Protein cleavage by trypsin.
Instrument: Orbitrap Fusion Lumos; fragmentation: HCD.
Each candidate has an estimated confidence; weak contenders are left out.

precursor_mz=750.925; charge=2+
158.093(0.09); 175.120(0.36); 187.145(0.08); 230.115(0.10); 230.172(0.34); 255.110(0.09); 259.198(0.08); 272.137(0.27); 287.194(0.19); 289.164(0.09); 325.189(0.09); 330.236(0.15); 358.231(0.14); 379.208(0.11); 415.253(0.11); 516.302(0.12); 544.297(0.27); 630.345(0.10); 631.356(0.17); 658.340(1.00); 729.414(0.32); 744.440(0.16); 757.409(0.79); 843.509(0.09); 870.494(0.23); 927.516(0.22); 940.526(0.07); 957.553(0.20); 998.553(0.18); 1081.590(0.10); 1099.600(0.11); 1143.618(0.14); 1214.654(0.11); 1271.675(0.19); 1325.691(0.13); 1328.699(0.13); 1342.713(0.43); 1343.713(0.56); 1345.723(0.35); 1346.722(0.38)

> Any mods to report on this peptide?
Yes, the peptide bears a TMT 6/10/11-plex tag on the N-terminus.

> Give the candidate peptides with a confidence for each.
[+229.1629]-GAGENVIGATINR - confident

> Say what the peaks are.
175.120 y1 | 289.164 y2 | 631.356 y6 | 744.440 y7 | 843.509 y8 | 957.553 y9 | 1143.618 y11 | 1214.654 y12 | 287.194 b1 | 358.231 b2 | 415.253 b3 | 544.297 b4 | 658.340 b5 | 757.409 b6 | 870.494 b7 | 927.516 b8 | 998.553 b9 | 1099.600 b10 | 158.093 y1-NH3 | 272.137 y2-NH3 | 940.526 y9-NH3 | 1081.590 b10-H2O | 259.198 a1 | 330.236 a2 | 516.302 a4 | 630.345 a5 | 729.414 a6 | 230.115 int GAT | 230.172 cleaved tag